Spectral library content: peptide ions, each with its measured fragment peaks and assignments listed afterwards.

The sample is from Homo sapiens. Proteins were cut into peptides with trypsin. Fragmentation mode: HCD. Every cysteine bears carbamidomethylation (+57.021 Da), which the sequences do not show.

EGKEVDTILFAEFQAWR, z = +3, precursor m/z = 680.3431
	120.081 (1000) = imm(F)
	129.102 (81)
	158.092 (40) = y1-17
	159.091 (22) = imm(W)
	165.102 (22)
	173.091 (37) = internal-AE-28
	175.118 (433) = y1
	187.144 (79) = internal-TI-28
	191.117 (199) = internal-FA-28
	201.086 (115) = internal-AE
	215.138 (39) = internal-TI
	219.112 (182) = internal-FA
	231.111 (71)
	233.164 (155) = internal-LF-28
	258.123 (44) = internal-AW
	259.107 (56)
	261.158 (110) = internal-LF
	276.133 (102) = internal-FQ
	297.155 (64) = b3-18
	312.153 (65) = internal-DTI-18
	315.165 (24) = b3
	330.167 (36) = internal-DTI
	332.195 (43) = internal-LFA
	344.172 (77) = y2-17
	347.172 (38) = internal-FQA
	348.152 (108) = internal-FAE
	361.197 (472) = y2
	387.164 (58)
	415.206 (41) = y3-17
	422.725 (24)
	426.195 (93) = b4-18
	427.191 (44)
	427.717 (41) = b8-18^2
	432.234 (539) = y3
	436.718 (39) = b8^2
	444.209 (43) = b4
	458.201 (24)
	525.261 (121) = b5-18
	539.282 (49)
	542.284 (54) = y4-18
	543.271 (163) = b5
	560.292 (393) = y4
	638.353 (22)
	640.291 (151) = b6-18
	656.362 (49)
	658.306 (53) = b6
	690.337 (42) = y5-17
	707.360 (771) = y5
	723.328 (147)
	741.337 (229) = b7-18
	759.347 (165) = b7
	818.393 (68) = y6-18
	819.393 (80)
	836.403 (677) = y6
	854.419 (239) = b8-18
	872.433 (321) = b8
	890.414 (45) = y7-17
	907.438 (616) = y7
	949.490 (41)
	967.505 (87) = b9-18
	985.515 (179) = b9
	987.511 (23)
	1054.506 (436) = y8
	1167.588 (69) = y9
Confidence in the match: confident, 99%